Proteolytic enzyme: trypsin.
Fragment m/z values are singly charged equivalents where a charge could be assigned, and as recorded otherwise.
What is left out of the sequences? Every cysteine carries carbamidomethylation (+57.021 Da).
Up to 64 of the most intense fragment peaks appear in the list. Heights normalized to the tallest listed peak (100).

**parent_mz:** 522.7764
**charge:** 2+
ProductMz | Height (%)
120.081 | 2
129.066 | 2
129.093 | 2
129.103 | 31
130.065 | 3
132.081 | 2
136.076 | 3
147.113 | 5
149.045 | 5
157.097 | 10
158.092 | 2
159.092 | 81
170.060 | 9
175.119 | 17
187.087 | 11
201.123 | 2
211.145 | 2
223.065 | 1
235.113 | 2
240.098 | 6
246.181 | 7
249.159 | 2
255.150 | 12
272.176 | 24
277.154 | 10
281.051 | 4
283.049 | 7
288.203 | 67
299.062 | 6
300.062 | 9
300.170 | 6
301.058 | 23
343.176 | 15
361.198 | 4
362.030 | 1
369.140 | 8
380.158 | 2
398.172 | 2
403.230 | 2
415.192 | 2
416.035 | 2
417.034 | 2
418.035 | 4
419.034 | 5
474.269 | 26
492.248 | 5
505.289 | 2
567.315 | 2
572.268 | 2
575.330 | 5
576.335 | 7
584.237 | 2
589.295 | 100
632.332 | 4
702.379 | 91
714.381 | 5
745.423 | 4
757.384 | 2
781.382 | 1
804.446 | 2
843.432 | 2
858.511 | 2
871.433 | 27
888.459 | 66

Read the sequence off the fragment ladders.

Precursor m/z = 522.7764, charge = 2+, neutral mass = 1043.538 Da.

y series from the C-terminal end, starting value H2O + H+ (19.018):
y1 175.119: +156.101 = R
y2 288.203: +113.084 = L/I
y3 403.230: +115.027 = D
y4 474.269: +71.039 = A
y5 589.295: +115.026 = D
y6 702.379: +113.084 = L/I
y7 888.459: +186.080 = W
From the last y ion up to MH+: 156.09 = a gap, perhaps R, or G + V

We read the b series from the N-terminus, starting from a proton (1.007):
b(n) 157.097: +156.090 = a gap, perhaps R, or G + V
b(n) 343.176: +186.079 = W

These singly charged ions give only part of the sequence: <gap 156.090>WLDADLR. L = Leu or Ile.

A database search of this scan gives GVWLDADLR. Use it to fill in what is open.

GV weighs 156.090, for the gap of 156.090.
Peptide mass: 1043.540 Da (calculated).

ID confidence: 99%
Annotated peaks:
y5 589.295
y6 702.379
immonium W 159.092
y2 288.203
y7 888.459
a2 129.103
y7-NH3 871.433
y4 474.269
internal-WL-CO 272.176
y1 175.119
b3 343.176
b2 157.097
internal-WL 300.170
y1-NH3 158.092
y5-NH3 572.268
y3 403.230